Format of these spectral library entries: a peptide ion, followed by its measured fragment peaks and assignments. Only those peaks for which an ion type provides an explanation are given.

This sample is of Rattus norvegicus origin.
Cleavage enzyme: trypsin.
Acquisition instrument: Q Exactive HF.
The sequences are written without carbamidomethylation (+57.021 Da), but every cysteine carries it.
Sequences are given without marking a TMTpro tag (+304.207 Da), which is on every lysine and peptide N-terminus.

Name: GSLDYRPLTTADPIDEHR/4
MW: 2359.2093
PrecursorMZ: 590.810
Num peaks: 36
110.071 73 Imm-H
136.076 35 Imm-Y
158.092 23 y1-NH3
175.119 144 y1
183.149 188 PL-CO internal
211.144 43 PL internal
288.119 25 TAD internal
295.151 25 y2-NH3
305.214 30 cleaved tag
312.178 220 y2
326.171 28 DPI internal
423.210 25 y11+++
441.221 186 y3
449.268 91 b2
539.219 34 y4-NH3
556.247 616 y4
562.352 38 b3
669.331 341 y5
677.379 379 b4
748.373 33 y6-H2O
749.357 35 y6-NH3
766.384 775 y6
881.410 57 y7
979.517 47 b6-NH3
996.543 130 b6
1206.678 126 b8
1279.732 57 a9
1289.717 209 b9-H2O
1307.727 170 b9
1380.780 95 a10
1390.763 284 b10-H2O
1408.775 237 b10
1451.816 125 a11
1479.812 147 b11
1576.828 30 b12-H2O
1594.838 999 b12
Certainty: confident, 99%

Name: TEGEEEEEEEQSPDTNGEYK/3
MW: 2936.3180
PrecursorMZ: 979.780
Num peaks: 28
213.087 141 PD internal
216.098 80 QS internal
241.082 213 EE-H2O internal
259.093 305 EE internal
300.120 50 SPD internal
305.215 64 cleaved tag
314.135 98 PDT internal
370.124 105 EEE-H2O internal
388.135 70 EEE internal
406.262 121 b1
428.178 45 QSPD internal
451.320 453 y1
535.305 183 b2
592.327 68 b3
614.383 650 y2
721.369 421 b4
743.431 205 y3
800.447 531 y4
822.417 47 a5
850.410 535 b5
914.489 222 y5
1015.538 195 y6
1108.496 644 b7
1210.597 304 y8-NH3
1227.618 999 y8
1237.539 475 b8
1297.632 83 y9-NH3
1314.649 221 y9
Certainty: confident, 99%